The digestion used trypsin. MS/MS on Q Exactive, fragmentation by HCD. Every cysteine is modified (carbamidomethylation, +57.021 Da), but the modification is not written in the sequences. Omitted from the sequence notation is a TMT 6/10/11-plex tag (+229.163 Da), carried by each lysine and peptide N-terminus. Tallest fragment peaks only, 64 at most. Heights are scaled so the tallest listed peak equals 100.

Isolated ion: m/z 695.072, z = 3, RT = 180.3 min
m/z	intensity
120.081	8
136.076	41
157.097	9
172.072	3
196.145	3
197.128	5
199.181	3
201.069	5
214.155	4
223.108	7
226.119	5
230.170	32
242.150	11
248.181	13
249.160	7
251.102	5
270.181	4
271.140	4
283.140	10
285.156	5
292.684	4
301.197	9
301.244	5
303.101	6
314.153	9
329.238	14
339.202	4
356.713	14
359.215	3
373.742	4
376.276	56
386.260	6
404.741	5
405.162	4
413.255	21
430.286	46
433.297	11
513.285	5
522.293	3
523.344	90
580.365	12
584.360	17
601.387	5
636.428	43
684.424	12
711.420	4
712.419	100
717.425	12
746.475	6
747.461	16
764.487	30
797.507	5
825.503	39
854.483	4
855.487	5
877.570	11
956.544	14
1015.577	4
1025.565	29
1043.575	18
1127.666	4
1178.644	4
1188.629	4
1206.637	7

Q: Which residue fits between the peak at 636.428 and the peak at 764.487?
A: A residue mass of 128.059, that of glutamine (Q), matches the observed gap of 128.059.

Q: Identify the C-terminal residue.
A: Lysine, symbol K.

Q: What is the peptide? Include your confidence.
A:
1) VTPGQLMSYIQLFK [99%]

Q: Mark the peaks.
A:
| m/z | ion |
|---|---|
| 376.276 | y1+ |
| 523.344 | y2+ |
| 636.428 | y3+ |
| 764.487 | y4+ |
| 877.570 | y5+ |
| 1127.666 | y7+ |
| 329.238 | b1+ |
| 430.286 | b2+ |
| 584.360 | b4+ |
| 712.419 | b5+ |
| 825.503 | b6+ |
| 956.544 | b7+ |
| 1043.575 | b8+ |
| 1206.637 | b9+ |
| 746.475 | y4-H2O+ |
| 747.461 | y4-NH3+ |
| 1025.565 | b8-H2O+ |
| 1188.629 | b9-H2O+ |
| 301.244 | a1+ |
| 684.424 | a5+ |
| 797.507 | a6+ |
| 1015.577 | a8+ |
| 1178.644 | a9+ |
| 214.155 | internal QL-CO |
| 223.108 | internal SY-CO |
| 242.150 | internal QL |
| 251.102 | internal SY |
| 283.140 | internal PGQ |
| 120.081 | immonium F |
| 136.076 | immonium Y |
| 230.170 | cleaved tag |

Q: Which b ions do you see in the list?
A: b1, b2, b4, b5, b6, b7, b8 and b9.

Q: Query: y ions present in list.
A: y1, y2, y3, y4, y5 and y7.

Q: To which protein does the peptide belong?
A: Sec1 family domain-containing protein 2 (SCFD2, Q8WU76), residues 381 to 394.